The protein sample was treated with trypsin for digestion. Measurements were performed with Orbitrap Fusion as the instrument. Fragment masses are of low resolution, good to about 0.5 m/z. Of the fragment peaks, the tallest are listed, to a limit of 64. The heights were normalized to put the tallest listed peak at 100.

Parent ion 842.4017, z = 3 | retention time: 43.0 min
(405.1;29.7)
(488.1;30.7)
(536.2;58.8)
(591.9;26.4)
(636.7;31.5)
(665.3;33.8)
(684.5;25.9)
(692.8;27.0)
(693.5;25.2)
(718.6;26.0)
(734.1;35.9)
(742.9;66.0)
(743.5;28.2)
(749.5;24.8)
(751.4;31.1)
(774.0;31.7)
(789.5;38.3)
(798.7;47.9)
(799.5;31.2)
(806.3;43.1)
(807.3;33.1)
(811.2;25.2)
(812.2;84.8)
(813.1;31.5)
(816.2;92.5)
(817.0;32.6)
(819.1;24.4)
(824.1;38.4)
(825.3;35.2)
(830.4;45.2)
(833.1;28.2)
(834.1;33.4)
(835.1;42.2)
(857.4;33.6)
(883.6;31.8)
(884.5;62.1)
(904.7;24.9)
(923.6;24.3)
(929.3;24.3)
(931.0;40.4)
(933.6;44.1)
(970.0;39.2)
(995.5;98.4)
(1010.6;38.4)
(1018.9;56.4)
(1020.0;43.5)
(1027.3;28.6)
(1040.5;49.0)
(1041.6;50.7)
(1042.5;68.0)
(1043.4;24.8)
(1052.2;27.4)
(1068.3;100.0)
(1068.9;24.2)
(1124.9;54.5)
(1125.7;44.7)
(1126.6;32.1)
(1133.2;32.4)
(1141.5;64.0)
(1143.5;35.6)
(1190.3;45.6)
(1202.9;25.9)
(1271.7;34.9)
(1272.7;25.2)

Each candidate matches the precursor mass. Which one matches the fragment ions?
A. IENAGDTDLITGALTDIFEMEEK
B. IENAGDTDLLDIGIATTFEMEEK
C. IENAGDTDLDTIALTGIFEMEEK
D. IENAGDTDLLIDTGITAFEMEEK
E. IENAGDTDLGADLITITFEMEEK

Answer: A

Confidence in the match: 0.99
Peak identities: 405.1 (y3), 536.2 (y4), 665.3 (y5), 1040.5 (y8), 1141.5 (y9), 929.3 (b9), 1042.5 (b10), 1143.5 (b11), 1271.7 (b13), 692.8 (b14++), 743.5 (b15++), 857.4 (b17++), 931.0 (b18++), 995.5 (b19++), 1190.3 (b22++), 591.9 (b12-H2O++), 1052.2 (b20-H2O++), 1043.4 (b10 M+1), 1272.7 (b13 M+1)